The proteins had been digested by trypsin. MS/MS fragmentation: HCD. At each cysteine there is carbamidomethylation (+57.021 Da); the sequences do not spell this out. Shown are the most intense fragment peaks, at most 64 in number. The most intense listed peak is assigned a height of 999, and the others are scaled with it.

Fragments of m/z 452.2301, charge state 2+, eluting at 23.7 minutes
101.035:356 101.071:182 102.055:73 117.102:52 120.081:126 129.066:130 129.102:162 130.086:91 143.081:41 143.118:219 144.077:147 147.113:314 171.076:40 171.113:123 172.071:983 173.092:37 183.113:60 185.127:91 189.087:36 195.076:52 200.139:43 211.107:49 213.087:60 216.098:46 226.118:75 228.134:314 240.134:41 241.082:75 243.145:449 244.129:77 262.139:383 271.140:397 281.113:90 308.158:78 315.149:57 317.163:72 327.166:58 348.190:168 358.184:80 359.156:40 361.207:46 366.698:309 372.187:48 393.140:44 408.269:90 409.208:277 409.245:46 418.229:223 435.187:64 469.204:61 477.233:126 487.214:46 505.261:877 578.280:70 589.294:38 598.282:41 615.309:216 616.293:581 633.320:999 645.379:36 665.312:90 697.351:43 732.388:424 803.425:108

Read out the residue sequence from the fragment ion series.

Neutral precursor mass: 902.446 Da, from m/z 452.2301 at charge 2+.

y-ion series, C-terminus onward, starting at 19.018 (water plus a proton):
y1 147.113: +128.095 = K
y2 262.139: +115.026 = D
y3 361.207: +99.068 = V
y4 418.229: +57.022 = G
y5 505.261: +87.032 = S
y6 633.320: +128.059 = Q
y7 732.388: +99.068 = V
y8 803.425: +71.037 = A
Last y ion to MH+: 100.03 = G with the terminal +43.01

The b series goes from the N-terminus, and its starting value is a proton (1.007):
b1 101.035: +100.028 = G with the terminal +43.01
b2 172.071: +71.036 = A
b3 271.140: +99.069 = V

The match is the peptide (carb)-GAVQSGVDK. Its calculated mass is 902.446 Da.

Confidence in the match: almost certain
Marked peaks: 147.113 y1; 262.139 y2; 361.207 y3; 418.229 y4; 505.261 y5; 633.320 y6; 317.163 y6²⁺; 732.388 y7; 366.698 y7²⁺; 803.425 y8; 101.035 b1; 172.071 b2; 271.140 b3; 129.102 y1-H2O; 130.086 y1-NH3; 244.129 y2-H2O; 615.309 y6-H2O; 616.293 y6-NH3; 308.158 y6-H2O²⁺; 358.184 y7-NH3²⁺; 469.204 b5-NH3; 144.077 a2; 243.145 a3; 143.118 int. AV-CO; 171.113 int. AV; 200.139 int. VQ-CO; 216.098 int. QS; 228.134 int. VQ; 359.156 int. SGVD; 372.187 int. VQSG; 101.071 imm. Q